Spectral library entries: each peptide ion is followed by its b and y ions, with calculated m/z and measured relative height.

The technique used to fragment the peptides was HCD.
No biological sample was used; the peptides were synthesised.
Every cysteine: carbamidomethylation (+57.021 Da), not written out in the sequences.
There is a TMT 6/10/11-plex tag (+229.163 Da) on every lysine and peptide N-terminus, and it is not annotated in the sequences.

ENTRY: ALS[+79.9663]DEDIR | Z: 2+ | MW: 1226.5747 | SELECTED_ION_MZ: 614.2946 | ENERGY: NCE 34
mass/charge | RelativeIntensity | label
940.386 | 30 | b6
647.299 | 20 | y5
532.273 | 70 | y4
414.291 | 50 | b2
403.230 | 30 | y3
301.207 | 100 | b1
288.203 | 999 | y2
175.119 | 230 | y1
END

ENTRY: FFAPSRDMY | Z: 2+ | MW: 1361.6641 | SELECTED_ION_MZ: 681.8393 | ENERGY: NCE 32
mass/charge | RelativeIntensity | label
986.440 | 689 | y8
839.372 | 350 | y7
779.429 | 150 | b5
768.334 | 410 | y6
692.397 | 20 | b4
671.282 | 30 | y5
595.344 | 999 | b3
591.302 | 240 | b8++
584.250 | 30 | y4
525.782 | 969 | b7++
524.307 | 390 | b2
468.269 | 270 | b6++
377.239 | 480 | b1
313.122 | 70 | y2
182.081 | 110 | y1
END

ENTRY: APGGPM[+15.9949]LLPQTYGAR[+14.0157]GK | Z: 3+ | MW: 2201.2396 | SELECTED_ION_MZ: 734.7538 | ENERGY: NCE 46
mass/charge | RelativeIntensity | label
1826.979 | 30 | b16
1446.863 | 30 | y11
1333.779 | 80 | y10
1220.695 | 599 | y9
1123.642 | 30 | y8
995.584 | 70 | y7
894.536 | 50 | y6
756.391 | 80 | b6
731.473 | 40 | y5
723.935 | 30 | y11++
674.451 | 20 | y4
667.393 | 80 | y10++
610.851 | 440 | y9++
609.356 | 30 | b5
562.325 | 20 | y8++
512.303 | 919 | b4
498.295 | 20 | y7++
455.282 | 170 | b3
447.772 | 80 | y6++
433.297 | 280 | y2
398.260 | 50 | b2
376.276 | 70 | y1
366.240 | 20 | y5++
302.211 | 90 | y3++
301.207 | 999 | b1
END

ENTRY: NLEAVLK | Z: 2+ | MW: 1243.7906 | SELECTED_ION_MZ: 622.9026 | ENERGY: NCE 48
mass/charge | RelativeIntensity | label
901.592 | 30 | y6
869.529 | 30 | b6
788.508 | 50 | y5
756.445 | 180 | b5
659.465 | 140 | y4
657.377 | 629 | b4
588.428 | 140 | y3
586.340 | 819 | b3
489.360 | 370 | y2
457.297 | 330 | b2
376.276 | 569 | y1
344.213 | 999 | b1
END

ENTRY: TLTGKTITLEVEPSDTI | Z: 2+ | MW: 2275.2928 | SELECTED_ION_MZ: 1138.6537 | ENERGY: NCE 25
mass/charge | RelativeIntensity | label
1745.046 | 70 | b12
1616.004 | 30 | b11
1516.935 | 30 | b10
1387.892 | 40 | b9
1274.808 | 20 | b8
1173.761 | 50 | b7
1103.547 | 20 | y10
1073.106 | 220 | b16++
1060.677 | 20 | b6
1022.583 | 490 | b15++
1002.499 | 20 | y9
965.069 | 80 | b14++
959.629 | 20 | b5
921.553 | 60 | b13++
889.415 | 40 | y8
873.027 | 999 | b12++
808.505 | 280 | b11++
760.372 | 30 | y7
758.971 | 170 | b10++
694.450 | 60 | b9++
661.304 | 110 | y6
637.908 | 20 | b8++
545.350 | 20 | b3
532.261 | 609 | y5
444.302 | 20 | b2
331.218 | 20 | b1
233.150 | 10 | y2
END